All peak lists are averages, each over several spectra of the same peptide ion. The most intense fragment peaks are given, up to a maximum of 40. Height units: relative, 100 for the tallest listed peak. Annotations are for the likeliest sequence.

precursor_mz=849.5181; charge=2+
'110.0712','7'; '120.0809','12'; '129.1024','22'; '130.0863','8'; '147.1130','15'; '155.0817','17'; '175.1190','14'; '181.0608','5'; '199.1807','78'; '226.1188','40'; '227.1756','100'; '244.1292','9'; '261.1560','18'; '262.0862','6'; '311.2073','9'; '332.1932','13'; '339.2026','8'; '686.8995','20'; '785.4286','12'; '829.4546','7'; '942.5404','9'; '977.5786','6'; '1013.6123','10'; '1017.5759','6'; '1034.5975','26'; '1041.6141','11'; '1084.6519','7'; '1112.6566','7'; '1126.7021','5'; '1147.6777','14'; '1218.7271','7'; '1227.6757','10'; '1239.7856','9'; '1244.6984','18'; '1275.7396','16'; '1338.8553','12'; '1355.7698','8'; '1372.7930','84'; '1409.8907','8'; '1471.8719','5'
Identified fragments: [(977.58, "y10"), (1034.60, "y11 +G"), (1147.68, "y12 +L"), (1218.73, "y13 +A"), (1275.74, "y14 +G"), (1372.79, "y15 +P"), (686.90, "y15^2"), (1471.87, "y16 +V"), (227.18, "b2 +LL"), (1017.58, "y11-NH3"), (1355.77, "y15-NH3"), (199.18, "a2"), (155.08, "internal-PG"), (226.12, "internal-PGA"), (339.20, "internal-PGAL")]
Proposed peptide: LLVPGALGGLAGLLVANK with a sodium ion in place of a proton (+21.982 Da) (unlocalised)
Confidence: 90%
Other candidates: -

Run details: Biological source: Escherichia coli. The technique used to fragment the peptides was HCD.